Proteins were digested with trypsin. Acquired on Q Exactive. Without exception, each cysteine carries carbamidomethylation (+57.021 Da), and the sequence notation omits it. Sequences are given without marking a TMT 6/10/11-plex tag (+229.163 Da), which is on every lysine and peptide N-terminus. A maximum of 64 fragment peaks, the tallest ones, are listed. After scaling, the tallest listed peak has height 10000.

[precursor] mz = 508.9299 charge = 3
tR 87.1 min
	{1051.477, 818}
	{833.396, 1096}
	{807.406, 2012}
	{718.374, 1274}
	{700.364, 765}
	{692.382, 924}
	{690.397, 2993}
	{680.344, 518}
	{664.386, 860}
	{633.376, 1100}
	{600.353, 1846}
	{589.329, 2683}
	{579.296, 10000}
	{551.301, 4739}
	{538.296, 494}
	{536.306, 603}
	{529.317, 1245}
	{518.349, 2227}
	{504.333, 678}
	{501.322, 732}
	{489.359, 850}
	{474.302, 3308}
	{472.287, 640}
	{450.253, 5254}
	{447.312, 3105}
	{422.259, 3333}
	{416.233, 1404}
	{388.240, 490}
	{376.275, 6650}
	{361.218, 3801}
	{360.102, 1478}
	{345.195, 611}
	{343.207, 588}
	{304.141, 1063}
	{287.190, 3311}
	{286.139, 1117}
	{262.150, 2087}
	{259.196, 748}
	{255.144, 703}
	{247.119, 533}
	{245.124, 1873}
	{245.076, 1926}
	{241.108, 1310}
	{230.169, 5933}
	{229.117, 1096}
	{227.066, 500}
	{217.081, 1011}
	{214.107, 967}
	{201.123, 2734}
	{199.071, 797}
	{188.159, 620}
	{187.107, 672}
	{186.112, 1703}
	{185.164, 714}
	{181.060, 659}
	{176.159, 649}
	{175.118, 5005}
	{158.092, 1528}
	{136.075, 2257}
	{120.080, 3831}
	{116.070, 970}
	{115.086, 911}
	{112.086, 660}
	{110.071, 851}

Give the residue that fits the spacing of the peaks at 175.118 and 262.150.
The match is serine (S): gap 87.032, residue mass 87.032.

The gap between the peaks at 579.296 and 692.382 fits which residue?
The interval measures 113.086 and matches leucine or isoleucine (L/I), residue mass 113.084.

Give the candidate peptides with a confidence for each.
GYEIDEDIVSR 0.99

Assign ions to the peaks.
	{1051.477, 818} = b7
	{833.396, 1096} = y7
	{807.406, 2012} = b5
	{718.374, 1274} = y6
	{700.364, 765} = y6-H2O
	{692.382, 924} = b4
	{690.397, 2993} = ?
	{680.344, 518} = ?
	{664.386, 860} = a4
	{633.376, 1100} = ?
	{600.353, 1846} = ?
	{589.329, 2683} = y5
	{579.296, 10000} = b3
	{551.301, 4739} = a3
	{538.296, 494} = ?
	{536.306, 603} = ?
	{529.317, 1245} = ?
	{518.349, 2227} = ?
	{504.333, 678} = ?
	{501.322, 732} = ?
	{489.359, 850} = ?
	{474.302, 3308} = y4
	{472.287, 640} = ?
	{450.253, 5254} = b2
	{447.312, 3105} = ?
	{422.259, 3333} = a2
	{416.233, 1404} = ?
	{388.240, 490} = ?
	{376.275, 6650} = ?
	{361.218, 3801} = y3
	{360.102, 1478} = DED internal
	{345.195, 611} = ?
	{343.207, 588} = y3-H2O
	{304.141, 1063} = ?
	{287.190, 3311} = b1
	{286.139, 1117} = ?
	{262.150, 2087} = y2
	{259.196, 748} = a1
	{255.144, 703} = ?
	{247.119, 533} = ?
	{245.124, 1873} = y2-NH3
	{245.076, 1926} = DE internal
	{241.108, 1310} = ?
	{230.169, 5933} = cleaved tag
	{229.117, 1096} = ID internal
	{227.066, 500} = DE-H2O internal
	{217.081, 1011} = DE-CO internal
	{214.107, 967} = ?
	{201.123, 2734} = ID-CO internal
	{199.071, 797} = ?
	{188.159, 620} = ?
	{187.107, 672} = VS internal
	{186.112, 1703} = ?
	{185.164, 714} = ?
	{181.060, 659} = ?
	{176.159, 649} = ?
	{175.118, 5005} = y1
	{158.092, 1528} = y1-NH3
	{136.075, 2257} = Y immonium
	{120.080, 3831} = ?
	{116.070, 970} = ?
	{115.086, 911} = ?
	{112.086, 660} = R-NH3 immonium
	{110.071, 851} = ?